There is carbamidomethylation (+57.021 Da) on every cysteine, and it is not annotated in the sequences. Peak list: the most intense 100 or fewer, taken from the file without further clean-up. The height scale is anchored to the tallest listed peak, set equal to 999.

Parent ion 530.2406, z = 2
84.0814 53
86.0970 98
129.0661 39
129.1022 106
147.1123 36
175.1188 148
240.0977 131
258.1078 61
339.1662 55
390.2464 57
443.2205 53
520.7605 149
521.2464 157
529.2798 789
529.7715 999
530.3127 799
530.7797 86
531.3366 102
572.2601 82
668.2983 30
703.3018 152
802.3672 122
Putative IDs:
- EQVMEHMR, near certain, 99%
Elemental formula: C42H70N14O14S2
Precursor error: +2.7 ppm
Intensity explained: 19%
Bonds covered: 5 of 7
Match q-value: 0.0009
Protein: Long-chain-fatty-acid--CoA ligase (fadD-I, Q88EB7)
Position in protein: 513-520
Taxon: Pseudomonas putida
Observed mass: 1058.467 Da
Order taken from the database: E1-Q2, H6-M7
Annotation:
175.1188,y1
443.2205,y3
572.2601,y4
703.3018,y5
802.3672,y6
258.1078,b2
240.0977,b2-H2O
339.1662,b3-H2O

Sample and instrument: Biological source: Pseudomonas putida KT2440. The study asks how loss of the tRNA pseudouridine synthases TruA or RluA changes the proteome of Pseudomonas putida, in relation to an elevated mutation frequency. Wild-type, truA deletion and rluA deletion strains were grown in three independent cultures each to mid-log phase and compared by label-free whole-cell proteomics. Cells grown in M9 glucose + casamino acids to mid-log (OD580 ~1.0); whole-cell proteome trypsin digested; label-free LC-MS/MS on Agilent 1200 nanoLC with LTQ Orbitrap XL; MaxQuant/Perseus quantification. Sample details: strain: PaW85 (KT2440 isogenic); material: whole cells; genotype: rluA deletion; medium: M9 glucose + casamino acids; time: mid-log phase. Protease for the digest: trypsin. Acquisition instrument: LTQ Orbitrap XL.